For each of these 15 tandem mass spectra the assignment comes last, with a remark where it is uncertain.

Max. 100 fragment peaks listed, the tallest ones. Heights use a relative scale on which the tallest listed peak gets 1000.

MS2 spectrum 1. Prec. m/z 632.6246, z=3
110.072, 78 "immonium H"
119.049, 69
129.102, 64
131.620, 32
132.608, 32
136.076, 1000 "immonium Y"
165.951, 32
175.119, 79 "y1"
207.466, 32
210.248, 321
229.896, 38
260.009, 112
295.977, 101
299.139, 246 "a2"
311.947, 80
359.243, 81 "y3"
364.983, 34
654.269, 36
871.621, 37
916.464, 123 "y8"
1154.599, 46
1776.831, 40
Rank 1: YYGGC[+71.0371]EHVDVVEDIAR
Est. probability: 0.60
Runners-up: none of these (0.40)

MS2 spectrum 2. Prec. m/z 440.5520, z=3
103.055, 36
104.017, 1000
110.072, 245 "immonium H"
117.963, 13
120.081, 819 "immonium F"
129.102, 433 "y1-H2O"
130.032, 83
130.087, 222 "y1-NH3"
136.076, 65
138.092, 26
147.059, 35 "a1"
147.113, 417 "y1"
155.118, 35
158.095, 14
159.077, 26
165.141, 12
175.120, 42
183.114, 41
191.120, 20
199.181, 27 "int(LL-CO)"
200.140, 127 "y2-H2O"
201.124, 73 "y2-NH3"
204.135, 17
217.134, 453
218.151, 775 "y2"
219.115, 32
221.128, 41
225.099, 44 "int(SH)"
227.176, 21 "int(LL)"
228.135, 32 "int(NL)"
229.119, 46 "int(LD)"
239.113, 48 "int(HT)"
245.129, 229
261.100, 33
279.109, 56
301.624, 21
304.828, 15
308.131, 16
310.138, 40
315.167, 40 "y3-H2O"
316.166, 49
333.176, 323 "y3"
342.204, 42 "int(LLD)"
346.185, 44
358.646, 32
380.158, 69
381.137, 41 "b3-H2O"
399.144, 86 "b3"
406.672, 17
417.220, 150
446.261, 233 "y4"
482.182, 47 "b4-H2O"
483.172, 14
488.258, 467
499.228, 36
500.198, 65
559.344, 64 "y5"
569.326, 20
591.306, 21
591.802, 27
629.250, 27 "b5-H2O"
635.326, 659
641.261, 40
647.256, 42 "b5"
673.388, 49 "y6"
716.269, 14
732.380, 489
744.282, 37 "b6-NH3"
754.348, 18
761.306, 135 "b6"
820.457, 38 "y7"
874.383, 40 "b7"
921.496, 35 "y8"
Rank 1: C[+71.0371]SHTFNLLDAK
Est. probability: 0.90

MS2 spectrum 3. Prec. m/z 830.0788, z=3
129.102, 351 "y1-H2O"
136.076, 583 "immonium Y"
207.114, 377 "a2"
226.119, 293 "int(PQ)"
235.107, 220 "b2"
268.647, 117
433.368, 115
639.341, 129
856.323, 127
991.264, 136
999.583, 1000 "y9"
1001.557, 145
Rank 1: AYYDDENYVVTGVPQTVNVTIK
Est. probability: 0.60
Runners-up: none of these (0.40)

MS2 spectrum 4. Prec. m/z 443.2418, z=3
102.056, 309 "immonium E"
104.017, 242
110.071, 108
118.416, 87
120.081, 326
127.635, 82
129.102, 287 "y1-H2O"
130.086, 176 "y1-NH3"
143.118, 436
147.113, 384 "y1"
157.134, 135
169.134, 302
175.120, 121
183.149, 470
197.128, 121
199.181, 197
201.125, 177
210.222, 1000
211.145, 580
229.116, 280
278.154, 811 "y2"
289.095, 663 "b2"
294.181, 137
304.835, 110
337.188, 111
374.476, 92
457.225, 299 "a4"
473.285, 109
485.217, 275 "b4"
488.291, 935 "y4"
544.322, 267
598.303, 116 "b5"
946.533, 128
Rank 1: C[+71.0371]NPVLLEPIMK
Est. probability: 0.90

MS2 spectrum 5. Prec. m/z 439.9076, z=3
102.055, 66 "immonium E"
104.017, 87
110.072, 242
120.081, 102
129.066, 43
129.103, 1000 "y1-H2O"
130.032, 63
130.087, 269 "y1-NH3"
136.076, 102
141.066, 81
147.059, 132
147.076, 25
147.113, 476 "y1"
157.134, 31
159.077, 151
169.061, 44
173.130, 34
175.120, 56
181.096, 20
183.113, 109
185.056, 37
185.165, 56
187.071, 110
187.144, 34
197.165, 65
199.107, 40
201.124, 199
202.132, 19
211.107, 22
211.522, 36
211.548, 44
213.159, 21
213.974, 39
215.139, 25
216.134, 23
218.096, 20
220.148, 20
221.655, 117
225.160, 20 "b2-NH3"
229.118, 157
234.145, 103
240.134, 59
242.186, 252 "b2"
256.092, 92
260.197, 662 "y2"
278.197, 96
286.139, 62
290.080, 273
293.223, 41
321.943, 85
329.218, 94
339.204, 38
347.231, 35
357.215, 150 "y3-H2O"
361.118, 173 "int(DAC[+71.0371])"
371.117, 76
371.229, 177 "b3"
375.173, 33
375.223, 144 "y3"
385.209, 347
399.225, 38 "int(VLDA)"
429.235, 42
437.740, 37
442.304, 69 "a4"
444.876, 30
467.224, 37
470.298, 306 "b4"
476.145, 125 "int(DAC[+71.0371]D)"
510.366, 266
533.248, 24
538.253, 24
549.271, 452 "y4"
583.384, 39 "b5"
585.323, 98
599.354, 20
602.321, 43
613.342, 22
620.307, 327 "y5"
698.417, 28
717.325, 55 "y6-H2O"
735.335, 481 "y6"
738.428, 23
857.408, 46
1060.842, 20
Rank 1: LKEVLDAC[+71.0371]DIK
Est. probability: 0.90

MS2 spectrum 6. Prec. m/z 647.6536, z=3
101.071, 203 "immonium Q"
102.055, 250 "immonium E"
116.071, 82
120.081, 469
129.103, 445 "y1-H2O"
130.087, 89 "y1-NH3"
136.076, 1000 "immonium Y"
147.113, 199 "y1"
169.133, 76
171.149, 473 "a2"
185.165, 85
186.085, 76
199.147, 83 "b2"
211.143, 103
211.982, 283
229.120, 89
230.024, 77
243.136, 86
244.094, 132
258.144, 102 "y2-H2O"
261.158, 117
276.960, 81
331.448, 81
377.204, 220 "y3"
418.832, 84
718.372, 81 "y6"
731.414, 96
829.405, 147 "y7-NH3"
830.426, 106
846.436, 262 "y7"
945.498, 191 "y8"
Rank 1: VVGDM(ox)ALYMVQNNLTEK
Est. probability: 0.45
Runners-up: VVGDMALYM(ox)VQNNLTEK (0.45)
The doubt is over which residue is modified.

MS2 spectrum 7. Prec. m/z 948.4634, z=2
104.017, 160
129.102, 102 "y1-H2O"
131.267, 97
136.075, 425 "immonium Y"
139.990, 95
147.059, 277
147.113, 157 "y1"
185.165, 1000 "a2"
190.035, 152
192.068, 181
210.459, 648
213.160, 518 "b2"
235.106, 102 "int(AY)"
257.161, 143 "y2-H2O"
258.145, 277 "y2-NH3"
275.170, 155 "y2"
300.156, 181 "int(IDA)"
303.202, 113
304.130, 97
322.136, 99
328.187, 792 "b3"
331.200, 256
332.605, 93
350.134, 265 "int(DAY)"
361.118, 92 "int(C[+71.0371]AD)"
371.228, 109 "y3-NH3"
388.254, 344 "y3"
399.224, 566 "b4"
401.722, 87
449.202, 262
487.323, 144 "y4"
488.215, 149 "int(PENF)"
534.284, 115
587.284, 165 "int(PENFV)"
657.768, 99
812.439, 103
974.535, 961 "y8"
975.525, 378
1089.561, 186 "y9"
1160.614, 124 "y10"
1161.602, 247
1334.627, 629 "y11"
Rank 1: VIDAYC[+71.0371]ADPENFVIQK
Est. probability: 0.90

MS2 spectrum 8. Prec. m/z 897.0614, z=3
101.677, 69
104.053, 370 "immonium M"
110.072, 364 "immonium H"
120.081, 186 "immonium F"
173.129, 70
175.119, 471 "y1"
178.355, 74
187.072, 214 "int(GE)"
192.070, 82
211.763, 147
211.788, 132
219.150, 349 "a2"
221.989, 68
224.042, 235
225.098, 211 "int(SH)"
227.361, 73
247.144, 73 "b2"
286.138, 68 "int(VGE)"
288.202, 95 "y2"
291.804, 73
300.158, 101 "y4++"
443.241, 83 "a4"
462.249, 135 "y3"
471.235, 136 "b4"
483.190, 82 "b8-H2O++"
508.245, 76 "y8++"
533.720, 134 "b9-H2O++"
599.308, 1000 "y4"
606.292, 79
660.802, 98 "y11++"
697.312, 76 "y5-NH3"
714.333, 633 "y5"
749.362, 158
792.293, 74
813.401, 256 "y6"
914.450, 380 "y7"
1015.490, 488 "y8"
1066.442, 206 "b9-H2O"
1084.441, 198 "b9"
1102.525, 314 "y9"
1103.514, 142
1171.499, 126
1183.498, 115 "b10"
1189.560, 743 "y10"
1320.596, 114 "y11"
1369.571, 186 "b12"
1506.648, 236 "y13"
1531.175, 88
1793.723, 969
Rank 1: VFSHYDSM[+15.9949]TVGEMSSTTVDHC[+71.0371]IR
Est. probability: 0.90

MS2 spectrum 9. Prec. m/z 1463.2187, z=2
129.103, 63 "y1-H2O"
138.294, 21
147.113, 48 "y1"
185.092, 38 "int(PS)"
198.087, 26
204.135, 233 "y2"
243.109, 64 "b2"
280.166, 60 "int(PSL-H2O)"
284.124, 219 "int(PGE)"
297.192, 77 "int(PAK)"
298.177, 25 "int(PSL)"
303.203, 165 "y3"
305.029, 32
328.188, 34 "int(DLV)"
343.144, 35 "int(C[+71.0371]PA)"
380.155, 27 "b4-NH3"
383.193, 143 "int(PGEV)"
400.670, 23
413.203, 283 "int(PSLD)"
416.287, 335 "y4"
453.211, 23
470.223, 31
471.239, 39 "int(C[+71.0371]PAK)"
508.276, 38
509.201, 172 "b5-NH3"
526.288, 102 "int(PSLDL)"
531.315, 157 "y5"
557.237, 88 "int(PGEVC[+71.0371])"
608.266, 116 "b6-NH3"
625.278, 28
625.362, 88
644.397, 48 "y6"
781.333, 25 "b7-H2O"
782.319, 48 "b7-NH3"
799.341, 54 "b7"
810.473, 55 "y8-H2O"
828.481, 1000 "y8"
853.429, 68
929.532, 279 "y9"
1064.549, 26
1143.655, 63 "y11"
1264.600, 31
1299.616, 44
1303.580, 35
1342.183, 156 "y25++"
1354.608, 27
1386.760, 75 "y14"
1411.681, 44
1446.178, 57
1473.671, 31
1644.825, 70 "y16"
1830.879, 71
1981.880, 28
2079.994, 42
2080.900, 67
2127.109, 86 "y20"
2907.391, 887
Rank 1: QNPGEVC[+71.0371]PAKWEEGGETLTPSLDLVGK
Est. probability: 0.90

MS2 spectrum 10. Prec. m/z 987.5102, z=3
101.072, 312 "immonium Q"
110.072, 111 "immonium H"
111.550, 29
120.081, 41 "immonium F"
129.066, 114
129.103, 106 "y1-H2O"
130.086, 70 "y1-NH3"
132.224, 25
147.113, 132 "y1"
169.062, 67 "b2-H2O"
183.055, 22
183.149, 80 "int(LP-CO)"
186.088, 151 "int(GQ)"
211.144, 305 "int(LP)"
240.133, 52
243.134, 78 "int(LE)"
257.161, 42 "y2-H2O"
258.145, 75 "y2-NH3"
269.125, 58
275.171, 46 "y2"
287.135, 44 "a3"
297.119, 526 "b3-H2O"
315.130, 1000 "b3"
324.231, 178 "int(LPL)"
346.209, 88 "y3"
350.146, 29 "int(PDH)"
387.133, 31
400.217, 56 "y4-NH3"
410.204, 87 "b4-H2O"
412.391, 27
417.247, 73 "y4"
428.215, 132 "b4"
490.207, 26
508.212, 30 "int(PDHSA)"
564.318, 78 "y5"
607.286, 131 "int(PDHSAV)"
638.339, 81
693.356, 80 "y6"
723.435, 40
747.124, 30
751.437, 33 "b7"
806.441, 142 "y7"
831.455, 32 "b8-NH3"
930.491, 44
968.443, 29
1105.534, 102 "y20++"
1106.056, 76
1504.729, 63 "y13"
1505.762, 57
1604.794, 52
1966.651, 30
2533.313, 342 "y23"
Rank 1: EGQLPLLPDHSAVVFDEGHLLEFAAQK
Est. probability: 0.90
PTMs: none
Chemical formula: C135H206N34O41
Calculated mass: 2959.5080 Da
Backbone bonds with an ion: 11 of 26

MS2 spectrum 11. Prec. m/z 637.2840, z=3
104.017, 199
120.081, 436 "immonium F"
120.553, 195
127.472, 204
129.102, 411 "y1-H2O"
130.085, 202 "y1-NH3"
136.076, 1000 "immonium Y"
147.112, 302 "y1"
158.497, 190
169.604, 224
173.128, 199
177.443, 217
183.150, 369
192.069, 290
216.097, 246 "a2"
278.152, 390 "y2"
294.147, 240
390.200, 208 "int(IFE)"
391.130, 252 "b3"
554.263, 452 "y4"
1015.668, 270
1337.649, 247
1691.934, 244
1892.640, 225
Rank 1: NEM(ox)MDTITQYIFEMK
Est. probability: 0.85
Runners-up: NEMM(ox)DTITQYIFEMK (0.05)
The doubt is over which residue is modified.
PTMs: oxidation on M3
Chemical formula: C82H128N18O28S3
Calculated mass: 1908.8308 Da
Backbone bonds with an ion: 4 of 14

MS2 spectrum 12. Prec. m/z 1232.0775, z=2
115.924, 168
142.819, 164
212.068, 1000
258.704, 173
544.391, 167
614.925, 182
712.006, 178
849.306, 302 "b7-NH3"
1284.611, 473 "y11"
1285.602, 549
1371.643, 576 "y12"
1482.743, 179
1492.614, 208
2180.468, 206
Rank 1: EASNWDYLISPNGYSTEIFTR
Est. probability: 0.60
Runners-up: none of these (0.40)

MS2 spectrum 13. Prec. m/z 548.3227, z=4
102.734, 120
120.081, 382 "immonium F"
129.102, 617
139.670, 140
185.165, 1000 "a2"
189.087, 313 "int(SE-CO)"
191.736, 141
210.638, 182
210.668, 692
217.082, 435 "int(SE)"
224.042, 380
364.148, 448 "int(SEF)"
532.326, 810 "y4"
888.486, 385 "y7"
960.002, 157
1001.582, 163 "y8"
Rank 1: IVSEFIKPFKIDQLPLFR
Est. probability: 0.60
Runners-up: none of these (0.40)

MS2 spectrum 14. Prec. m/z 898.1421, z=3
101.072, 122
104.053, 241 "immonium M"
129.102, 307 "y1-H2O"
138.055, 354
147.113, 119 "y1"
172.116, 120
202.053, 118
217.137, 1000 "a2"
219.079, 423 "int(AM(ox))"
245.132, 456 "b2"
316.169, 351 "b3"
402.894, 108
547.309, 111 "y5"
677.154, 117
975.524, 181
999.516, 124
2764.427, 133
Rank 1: MLAM(ox)LENAGLITLDSKVETVDATLK
Est. probability: 0.60
Runners-up: none of these (0.40)

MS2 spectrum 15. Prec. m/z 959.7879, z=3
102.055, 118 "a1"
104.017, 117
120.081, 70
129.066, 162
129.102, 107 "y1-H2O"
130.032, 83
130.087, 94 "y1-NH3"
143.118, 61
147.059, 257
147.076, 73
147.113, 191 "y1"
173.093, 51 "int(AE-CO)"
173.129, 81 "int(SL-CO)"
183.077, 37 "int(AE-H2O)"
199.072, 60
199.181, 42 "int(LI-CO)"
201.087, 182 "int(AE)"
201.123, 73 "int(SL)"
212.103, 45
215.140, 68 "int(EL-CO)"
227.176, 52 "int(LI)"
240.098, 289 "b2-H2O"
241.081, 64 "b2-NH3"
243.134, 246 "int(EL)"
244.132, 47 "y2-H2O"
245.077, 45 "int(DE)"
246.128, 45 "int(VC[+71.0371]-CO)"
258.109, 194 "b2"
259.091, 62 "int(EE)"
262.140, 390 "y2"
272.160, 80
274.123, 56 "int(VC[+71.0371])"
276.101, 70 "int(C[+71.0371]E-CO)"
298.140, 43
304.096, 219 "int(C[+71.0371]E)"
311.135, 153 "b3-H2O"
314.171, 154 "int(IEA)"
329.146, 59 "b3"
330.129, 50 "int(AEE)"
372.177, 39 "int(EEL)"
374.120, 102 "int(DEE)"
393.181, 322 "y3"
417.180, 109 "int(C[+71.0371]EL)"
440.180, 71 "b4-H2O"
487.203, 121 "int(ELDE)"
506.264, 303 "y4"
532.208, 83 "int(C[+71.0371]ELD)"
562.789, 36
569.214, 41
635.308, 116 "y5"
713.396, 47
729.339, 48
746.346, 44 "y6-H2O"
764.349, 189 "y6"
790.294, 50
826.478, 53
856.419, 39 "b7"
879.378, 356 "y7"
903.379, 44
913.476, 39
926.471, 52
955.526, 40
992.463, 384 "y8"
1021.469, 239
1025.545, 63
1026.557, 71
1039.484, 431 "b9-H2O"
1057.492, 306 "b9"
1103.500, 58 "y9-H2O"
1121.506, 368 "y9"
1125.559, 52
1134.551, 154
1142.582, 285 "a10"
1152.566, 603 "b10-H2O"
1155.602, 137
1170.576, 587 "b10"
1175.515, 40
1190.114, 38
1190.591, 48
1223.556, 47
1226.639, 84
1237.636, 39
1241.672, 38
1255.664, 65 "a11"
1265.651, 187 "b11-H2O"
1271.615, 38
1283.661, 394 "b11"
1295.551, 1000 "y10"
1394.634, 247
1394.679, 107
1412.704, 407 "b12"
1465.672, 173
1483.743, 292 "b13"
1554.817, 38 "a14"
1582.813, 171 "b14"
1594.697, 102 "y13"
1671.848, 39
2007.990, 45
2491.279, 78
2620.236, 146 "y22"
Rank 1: EQAEELRNSLIEAVC[+71.0371]ELDEELMDK
Est. probability: 0.90

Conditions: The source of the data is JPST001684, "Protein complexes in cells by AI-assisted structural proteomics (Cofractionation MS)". Sample source (organism): Bacillus subtilis subsp. subtilis str. 168. Protease for the digest: trypsin. Spectrometer: Q Exactive.